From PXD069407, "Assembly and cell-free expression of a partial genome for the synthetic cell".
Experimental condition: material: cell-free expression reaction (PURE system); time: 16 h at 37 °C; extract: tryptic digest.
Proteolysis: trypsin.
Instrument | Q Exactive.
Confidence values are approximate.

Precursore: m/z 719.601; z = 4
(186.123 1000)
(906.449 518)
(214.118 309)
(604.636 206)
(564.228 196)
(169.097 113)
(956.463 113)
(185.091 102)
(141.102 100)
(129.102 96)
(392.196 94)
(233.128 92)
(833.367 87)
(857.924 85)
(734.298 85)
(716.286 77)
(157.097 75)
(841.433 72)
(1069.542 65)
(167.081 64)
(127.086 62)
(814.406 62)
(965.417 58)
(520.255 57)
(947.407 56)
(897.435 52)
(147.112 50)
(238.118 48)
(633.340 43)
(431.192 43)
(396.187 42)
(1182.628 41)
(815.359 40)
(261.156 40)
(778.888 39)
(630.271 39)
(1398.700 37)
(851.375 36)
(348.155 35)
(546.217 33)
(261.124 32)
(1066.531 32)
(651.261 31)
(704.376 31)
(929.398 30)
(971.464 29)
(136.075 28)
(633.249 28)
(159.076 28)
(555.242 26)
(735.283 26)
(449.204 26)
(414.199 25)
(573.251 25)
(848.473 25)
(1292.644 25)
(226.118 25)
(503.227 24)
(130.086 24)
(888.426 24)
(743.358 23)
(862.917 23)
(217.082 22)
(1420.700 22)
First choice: NVPYSTDSTVPSASASELIDHALQMNK 99%
Modifications: none; Molecular formula: C122H195N33O45S; Calculated monoisotopic mass: 2874.3706 Da; Stretches of unproven order: N1-V2, P3-T9, S14-A15, S16-E17
Peak annotations: 147.112 y1, 261.156 y2, 392.196 y3, 520.255 y4, 633.340 y5, 704.376 y6, 841.433 y7, 956.463 y8, 1069.542 y9, 1182.628 y10, 1398.700 y12, 778.888 y14(2+), 814.406 y15(2+), 857.924 y16(2+), 906.449 y17(2+), 604.636 y17(3+), 214.118 b2, 965.417 b9, 129.102 y1-H2O, 130.086 y1-NH3, 503.227 y4-NH3, 897.435 y17-H2O(2+), 947.407 b9-H2O, 186.123 a2, 157.097 int(PS-CO), 159.076 int(SA), 167.081 int(PS-H2O), 185.091 int(PS), 217.082 int(TD), 233.128 int(PY-CO), 261.124 int(PY), 348.155 int(PYS), 414.199 int(PSASA), 449.204 int(PYST), 564.228 int(PYSTD), 651.261 int(PYSTDS), 136.075 Y immonium